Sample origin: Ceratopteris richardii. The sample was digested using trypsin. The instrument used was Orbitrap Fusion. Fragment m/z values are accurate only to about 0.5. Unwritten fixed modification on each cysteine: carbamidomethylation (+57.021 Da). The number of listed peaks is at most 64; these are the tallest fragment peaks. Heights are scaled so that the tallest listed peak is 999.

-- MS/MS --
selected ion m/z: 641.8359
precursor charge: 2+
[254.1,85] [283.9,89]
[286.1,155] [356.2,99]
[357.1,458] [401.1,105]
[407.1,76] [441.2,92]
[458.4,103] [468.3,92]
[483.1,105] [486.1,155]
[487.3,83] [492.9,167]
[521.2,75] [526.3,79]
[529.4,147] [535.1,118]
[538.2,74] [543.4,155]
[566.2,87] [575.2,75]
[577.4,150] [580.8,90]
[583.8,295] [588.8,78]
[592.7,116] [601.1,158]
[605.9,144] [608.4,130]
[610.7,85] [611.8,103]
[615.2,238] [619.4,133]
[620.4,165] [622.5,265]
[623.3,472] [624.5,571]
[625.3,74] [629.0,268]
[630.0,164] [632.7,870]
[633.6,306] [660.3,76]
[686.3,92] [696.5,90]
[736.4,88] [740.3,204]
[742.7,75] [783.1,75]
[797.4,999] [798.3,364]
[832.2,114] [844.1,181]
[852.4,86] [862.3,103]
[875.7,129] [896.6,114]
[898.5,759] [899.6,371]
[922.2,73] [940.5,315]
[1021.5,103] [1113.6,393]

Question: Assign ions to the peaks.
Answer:
m/z 529.4: y5
m/z 740.3: y7
m/z 797.4: y8
m/z 898.5: y9
m/z 286.1: b3
m/z 486.1: b5
m/z 543.4: b6
m/z 940.5: b10
m/z 468.3: b5-H2O
m/z 736.4: b8-H2O
m/z 922.2: b10-H2O
m/z 357.1: a4
m/z 632.7: parent-H2O^2
m/z 798.3: y8 iso1
m/z 899.6: y9 iso1

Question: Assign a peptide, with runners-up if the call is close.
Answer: AVDVTGPNGEPVK
ID confidence: 99%
Not ruled out: none